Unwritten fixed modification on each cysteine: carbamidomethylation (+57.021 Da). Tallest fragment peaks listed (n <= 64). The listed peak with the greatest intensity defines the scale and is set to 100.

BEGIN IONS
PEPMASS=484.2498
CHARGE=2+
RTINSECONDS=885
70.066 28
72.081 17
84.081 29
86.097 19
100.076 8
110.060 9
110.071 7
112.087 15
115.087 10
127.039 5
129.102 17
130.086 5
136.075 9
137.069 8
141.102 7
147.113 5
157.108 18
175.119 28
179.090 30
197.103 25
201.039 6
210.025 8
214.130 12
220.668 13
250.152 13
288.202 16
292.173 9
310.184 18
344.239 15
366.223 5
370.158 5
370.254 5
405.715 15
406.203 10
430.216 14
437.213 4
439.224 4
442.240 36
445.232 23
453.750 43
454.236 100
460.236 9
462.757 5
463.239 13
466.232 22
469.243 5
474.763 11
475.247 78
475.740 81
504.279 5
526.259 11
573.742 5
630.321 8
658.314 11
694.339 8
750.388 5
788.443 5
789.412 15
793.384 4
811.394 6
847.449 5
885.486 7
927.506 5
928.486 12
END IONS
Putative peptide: GRLDSELR, carrying a sodium ion in place of a proton (+21.982 Da) at an undetermined site (prob. 0.90)
Peak annotations:
| m/z | ion |
|---|---|
| 175.119 | y1 +R |
| 288.202 | y2 +L |
| 439.224 | y3 +E[Cation:Na] |
| 526.259 | y4 +S |
| 214.130 | b2 +GR |
| 442.240 | b4 +LD |
| 793.384 | b7 +SE[Cation:Na]L |
| 157.108 | y1-H2O |
| 197.103 | b2-NH3 |
| 310.184 | b3-NH3 |
| 475.247 | parent-H2O^2+ |
| 475.740 | parent-NH3^2+ |
| 86.097 | imm L/I |
| 112.087 | imm R-NH3 |

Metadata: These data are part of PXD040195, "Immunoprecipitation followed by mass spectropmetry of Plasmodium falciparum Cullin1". Biological source: Plasmodium falciparum 3D7. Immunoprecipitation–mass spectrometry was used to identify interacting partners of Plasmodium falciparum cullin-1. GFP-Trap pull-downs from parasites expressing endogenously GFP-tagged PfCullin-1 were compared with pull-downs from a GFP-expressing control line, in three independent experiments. Experimental condition: material: parasite lysate (asexual erythrocytic stages); genotype: PfCullin-1 GFP knock-in; treatment: GFP-Trap immunoprecipitation; time: asynchronous culture; medium: RPMI 1640-albumax with human erythrocytes; extract: GFP-Trap eluate, in-gel tryptic digest. The proteins had been digested by trypsin. Instrument: Q Exactive HF, HCD.